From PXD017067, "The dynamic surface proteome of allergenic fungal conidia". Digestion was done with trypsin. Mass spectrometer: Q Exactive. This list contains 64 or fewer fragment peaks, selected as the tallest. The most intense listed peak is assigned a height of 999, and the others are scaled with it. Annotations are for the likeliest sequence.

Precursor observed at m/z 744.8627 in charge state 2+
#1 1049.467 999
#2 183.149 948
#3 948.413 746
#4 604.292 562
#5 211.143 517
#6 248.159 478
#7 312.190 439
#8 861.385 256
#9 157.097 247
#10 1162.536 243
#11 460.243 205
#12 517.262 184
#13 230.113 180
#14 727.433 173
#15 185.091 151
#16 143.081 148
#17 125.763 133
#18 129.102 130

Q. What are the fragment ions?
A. y1-H2O = 129.102, b2 = 143.081, int SP-CO = 157.097, int PL-CO = 183.149, int SP = 185.091, int PL = 211.143, b3 = 230.113, y2 = 248.159, int PLT = 312.190, y4 = 460.243, y5 = 517.262, y6 = 604.292, y9 = 861.385, y10 = 948.413, y11 = 1049.467, y12 = 1162.536

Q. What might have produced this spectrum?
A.
- AASPLTSGAESGPDTK	99%

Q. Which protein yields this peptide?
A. Translocon protein Sec61beta, putative (AFUA_1G04890, Q4WJT2, Aspergillus fumigatus), residues 10 to 25.

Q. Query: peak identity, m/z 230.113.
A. mz=230.113; ion=b3; description=the first 3 residues (AAS), charge 1+

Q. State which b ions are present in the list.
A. b2 and b3.

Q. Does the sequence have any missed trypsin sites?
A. None present.